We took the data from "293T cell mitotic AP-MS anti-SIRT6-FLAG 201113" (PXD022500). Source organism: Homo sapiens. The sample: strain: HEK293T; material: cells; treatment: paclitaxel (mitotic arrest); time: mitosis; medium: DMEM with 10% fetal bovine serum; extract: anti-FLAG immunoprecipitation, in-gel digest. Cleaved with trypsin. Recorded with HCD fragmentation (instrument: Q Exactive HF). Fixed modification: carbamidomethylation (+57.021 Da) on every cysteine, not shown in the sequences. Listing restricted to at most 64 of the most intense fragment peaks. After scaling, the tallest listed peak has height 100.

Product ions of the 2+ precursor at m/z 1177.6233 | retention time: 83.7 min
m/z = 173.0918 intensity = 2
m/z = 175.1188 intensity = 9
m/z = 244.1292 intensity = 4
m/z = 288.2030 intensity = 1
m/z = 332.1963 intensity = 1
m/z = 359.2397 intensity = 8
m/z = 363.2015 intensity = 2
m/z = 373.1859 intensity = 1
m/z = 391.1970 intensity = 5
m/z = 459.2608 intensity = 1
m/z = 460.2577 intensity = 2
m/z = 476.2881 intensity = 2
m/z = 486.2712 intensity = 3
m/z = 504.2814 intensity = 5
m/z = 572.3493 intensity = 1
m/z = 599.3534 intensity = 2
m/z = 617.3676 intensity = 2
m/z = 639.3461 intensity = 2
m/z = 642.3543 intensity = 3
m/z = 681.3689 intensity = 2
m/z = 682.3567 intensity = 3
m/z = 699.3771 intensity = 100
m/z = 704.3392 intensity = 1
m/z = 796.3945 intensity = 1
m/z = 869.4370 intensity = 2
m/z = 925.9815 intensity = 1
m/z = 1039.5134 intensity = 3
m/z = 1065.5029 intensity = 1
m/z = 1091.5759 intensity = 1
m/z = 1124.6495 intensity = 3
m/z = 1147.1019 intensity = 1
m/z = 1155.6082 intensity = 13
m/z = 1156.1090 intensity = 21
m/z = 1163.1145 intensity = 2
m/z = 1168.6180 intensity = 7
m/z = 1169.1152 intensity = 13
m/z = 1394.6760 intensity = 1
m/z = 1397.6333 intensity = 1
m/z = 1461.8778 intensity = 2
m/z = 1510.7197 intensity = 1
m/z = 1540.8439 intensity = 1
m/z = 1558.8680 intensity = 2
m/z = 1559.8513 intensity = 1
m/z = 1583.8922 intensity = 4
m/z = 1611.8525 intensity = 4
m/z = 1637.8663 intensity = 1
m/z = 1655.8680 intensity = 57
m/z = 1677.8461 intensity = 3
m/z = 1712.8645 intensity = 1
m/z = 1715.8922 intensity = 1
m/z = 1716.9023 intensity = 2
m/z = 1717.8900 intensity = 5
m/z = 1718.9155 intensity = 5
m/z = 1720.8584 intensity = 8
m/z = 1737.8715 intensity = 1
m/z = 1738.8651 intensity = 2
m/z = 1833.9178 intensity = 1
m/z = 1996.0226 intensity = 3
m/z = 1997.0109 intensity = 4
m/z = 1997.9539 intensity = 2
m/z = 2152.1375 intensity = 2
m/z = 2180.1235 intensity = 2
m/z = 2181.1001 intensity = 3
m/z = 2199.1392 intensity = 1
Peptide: TAAFLLPILSQIYSDGPGEALR, carrying a sodium ion in place of a proton (+21.982 Da) at an undetermined site
Confidence: tentative
Measured neutral mass: 2353.232 Da
Peak assignments: y7 = 699.3771, b15 = 1655.8680, parent-17^2+ = 1169.1152, y1 = 175.1188, y16-17 = 1720.8584, y3 = 359.2397, parent-18^2+ = 1168.6180, b5 = 504.2814, b4 = 391.1970, b3 = 244.1292, b19 isotope = 1997.0109, y7-17 = 682.3567, b19 = 1996.0226, b5-18 = 486.2712, y6 = 642.3543, a4 = 363.2015, b21 = 2180.1235, b6-18 = 599.3534, a5 = 476.2881, a21 = 2152.1375, y16 isotope = 1738.8651, y7-18 = 681.3689, y16^2+ = 869.4370, b6 = 617.3676, b2 = 173.0918, y16 = 1737.8715, b4-18 = 373.1859, y13-17 = 1397.6333, y17^2+ = 925.9815, y14-17 = 1510.7197, int. AFL = 332.1963, y20^2+ = 1091.5759, y17-17 = 1833.9178, b15-18 = 1637.8663, y2 = 288.2030